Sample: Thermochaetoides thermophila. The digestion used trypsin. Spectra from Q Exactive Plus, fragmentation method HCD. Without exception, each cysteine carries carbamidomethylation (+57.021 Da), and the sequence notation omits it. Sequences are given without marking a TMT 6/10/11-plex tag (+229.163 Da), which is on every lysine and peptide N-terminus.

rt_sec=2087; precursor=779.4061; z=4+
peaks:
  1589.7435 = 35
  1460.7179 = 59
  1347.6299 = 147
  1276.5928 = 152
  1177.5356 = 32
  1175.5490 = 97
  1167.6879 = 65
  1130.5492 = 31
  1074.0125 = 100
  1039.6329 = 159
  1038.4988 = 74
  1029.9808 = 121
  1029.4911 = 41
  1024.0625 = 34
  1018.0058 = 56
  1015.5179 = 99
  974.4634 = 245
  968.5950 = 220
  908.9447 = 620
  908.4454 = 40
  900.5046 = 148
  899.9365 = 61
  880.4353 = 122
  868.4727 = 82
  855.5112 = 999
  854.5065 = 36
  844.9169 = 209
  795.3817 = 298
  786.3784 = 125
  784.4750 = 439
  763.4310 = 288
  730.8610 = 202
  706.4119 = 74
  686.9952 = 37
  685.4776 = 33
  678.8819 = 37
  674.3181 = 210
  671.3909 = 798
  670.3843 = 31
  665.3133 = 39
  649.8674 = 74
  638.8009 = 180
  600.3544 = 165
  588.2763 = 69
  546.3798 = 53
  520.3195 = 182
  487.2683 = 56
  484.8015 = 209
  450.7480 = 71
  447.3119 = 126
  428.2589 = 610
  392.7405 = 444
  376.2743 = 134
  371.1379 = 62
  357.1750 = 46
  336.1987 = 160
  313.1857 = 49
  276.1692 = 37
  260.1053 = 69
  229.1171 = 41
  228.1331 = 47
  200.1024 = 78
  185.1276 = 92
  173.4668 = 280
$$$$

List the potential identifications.
GEAIAIAIAQMGAVELATCDHGCVAK (confident)

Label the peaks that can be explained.
376.27 y1, 447.31 y2, 546.38 y3, 706.41 y4, 763.43 y5, 450.75 y6^2, 1015.52 y7, 1175.55 y8, 588.28 y8^2, 1276.59 y9, 638.80 y9^2, 1347.63 y10, 674.32 y10^2, 1460.72 y11, 730.86 y11^2, 1589.74 y12, 795.38 y12^2, 844.92 y13^2, 880.44 y14^2, 908.94 y15^2, 974.46 y16^2, 1038.50 y17^2, 1074.01 y18^2, 1130.55 y19^2, 487.27 b3, 600.35 b4, 671.39 b5, 784.48 b6, 855.51 b7, 968.60 b8, 1039.63 b9, 1167.69 b10, 665.31 y10-18^2, 786.38 y12-18^2, 899.94 y15-18^2, 1029.49 y17-18^2, 1029.98 y17-17^2, 185.13 internal AI, 200.10 internal AQ, 228.13 internal GAV, 229.12 internal VE, 260.11 internal QM, 313.19 internal IAQ, 357.18 internal GAVE

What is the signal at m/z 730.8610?
The peak at m/z 730.8610 comes from y11^2, that is, the last 11 residues (LATCDHGCVAK), charge 2+.

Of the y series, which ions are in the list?
y1, y2, y3, y4, y5, y6, y7, y8, y9, y10, y11, y12, y13, y14, y15, y16, y17, y18 and y19.

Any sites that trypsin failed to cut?
No, none.